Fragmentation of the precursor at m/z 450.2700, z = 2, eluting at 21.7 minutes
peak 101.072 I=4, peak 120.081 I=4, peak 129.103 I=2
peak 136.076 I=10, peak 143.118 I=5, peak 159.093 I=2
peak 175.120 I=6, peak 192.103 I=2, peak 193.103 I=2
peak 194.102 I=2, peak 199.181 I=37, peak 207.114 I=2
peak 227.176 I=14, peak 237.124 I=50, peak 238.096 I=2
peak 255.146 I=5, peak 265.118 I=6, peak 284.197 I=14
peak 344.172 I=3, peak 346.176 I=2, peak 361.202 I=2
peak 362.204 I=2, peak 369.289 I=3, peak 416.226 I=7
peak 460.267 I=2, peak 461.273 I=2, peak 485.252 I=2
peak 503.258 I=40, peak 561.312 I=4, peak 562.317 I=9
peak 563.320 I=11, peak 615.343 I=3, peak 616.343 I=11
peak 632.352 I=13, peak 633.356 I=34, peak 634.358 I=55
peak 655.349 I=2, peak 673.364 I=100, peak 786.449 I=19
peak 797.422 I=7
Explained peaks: 175.120 y1, 199.181 a2, 227.176 b2, 255.146 y2-NH3, 284.197 b3, 416.226 y4, 485.252 y5-H2O, 503.258 y5, 616.343 y6, 655.349 y7-H2O, 673.364 y7, 786.449 y8
Suggested sequence: ILGISGSPR
Posterior probability: 99%
Modifications: none | Backbone bonds with an ion: 6 of 8 | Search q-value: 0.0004 | Residues the ladder does not order: G6-P8

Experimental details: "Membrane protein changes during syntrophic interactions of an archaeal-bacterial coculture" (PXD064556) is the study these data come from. The study's record names Nitratidesulfovibrio vulgaris str. Hildenborough and Methanococcus maripaludis S2. Sample details: treatment: monoculture; material: whole cells; medium: CCMA medium, anaerobic, 37 °C; time: stationary phase. Digestion of the proteins employed trypsin. Recorded with HCD fragmentation (instrument: Orbitrap Exploris 480).